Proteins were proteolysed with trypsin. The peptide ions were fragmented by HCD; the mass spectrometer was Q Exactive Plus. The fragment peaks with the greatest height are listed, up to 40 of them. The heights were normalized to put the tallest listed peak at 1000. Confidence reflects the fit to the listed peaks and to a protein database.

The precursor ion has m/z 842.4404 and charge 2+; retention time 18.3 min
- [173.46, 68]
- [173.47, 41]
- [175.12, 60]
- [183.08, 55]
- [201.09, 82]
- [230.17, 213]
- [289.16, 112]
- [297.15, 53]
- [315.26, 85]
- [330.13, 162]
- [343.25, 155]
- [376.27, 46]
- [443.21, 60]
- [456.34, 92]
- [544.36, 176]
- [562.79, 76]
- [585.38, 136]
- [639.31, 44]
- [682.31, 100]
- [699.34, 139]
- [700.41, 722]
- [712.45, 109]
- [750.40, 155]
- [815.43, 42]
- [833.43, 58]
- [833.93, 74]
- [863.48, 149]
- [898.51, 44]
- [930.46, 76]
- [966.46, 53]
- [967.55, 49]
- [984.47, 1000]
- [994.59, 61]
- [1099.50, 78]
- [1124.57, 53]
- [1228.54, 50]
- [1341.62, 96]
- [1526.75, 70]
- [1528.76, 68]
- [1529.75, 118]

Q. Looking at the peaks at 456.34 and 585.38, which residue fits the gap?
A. The two peaks differ by 129.04; this matches glutamate (E), residue mass 129.04.

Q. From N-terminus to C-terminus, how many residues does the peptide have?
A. The peptide is 13 residues long.

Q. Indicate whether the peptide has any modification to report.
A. Yes, list a TMT 6/10/11-plex tag on the N-terminus.

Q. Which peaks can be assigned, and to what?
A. 175.12 [y1], 230.17 [intact tag], 289.16 [y2], 315.26 [a1], 343.25 [b1], 456.34 [b2], 585.38 [b3], 682.31 [y6-NH3], 699.34 [y6], 700.41 [b4], 833.43 [parent-H2O 2+], 833.93 [parent-NH3 2+], 898.51 [b6], 966.46 [y9-H2O], 984.47 [y9], 1099.50 [y10], 1228.54 [y11], 1341.62 [y12]

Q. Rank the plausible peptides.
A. [TMT6plex]-LLEDPTSPPSENR
Assignment confidence: 0.99